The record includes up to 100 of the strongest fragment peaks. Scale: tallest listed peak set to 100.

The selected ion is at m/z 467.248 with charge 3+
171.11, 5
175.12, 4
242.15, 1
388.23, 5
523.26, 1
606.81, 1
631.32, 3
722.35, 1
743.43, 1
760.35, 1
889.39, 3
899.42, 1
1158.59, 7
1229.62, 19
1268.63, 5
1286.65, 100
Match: LGALREEGGEAAAR [99%]
PTMs: none; Formula: C57H98N20O21; Explained intensity: 98%; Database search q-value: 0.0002; Observed mass: 1398.722 Da; Order not fixed by the main ion series: G8-E10
Peak labels: [(175.12, "y1"), (388.23, "y4"), (631.32, "y7"), (760.35, "y8"), (889.39, "y9"), (523.26, "y10^2+"), (1158.59, "y11"), (1229.62, "y12"), (1286.65, "y13"), (171.11, "b2"), (242.15, "b3"), (606.81, "y12-NH3^2+"), (1268.63, "y13-H2O")]

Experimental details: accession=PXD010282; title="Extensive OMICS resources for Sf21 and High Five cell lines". Species listed for the study: Spodoptera frugiperda and Trichoplusia ni. Recorded for this sample: strain: High Five; material: cells; extract: tryptic peptides, high pH reversed-phase prefractionated; method: MaxQuant Andromeda peak list, HCD FTMS. Proteolytic enzyme: trypsin. The peak lists were processed by MaxQuant, which moves fragments of known charge to their 1+ m/z.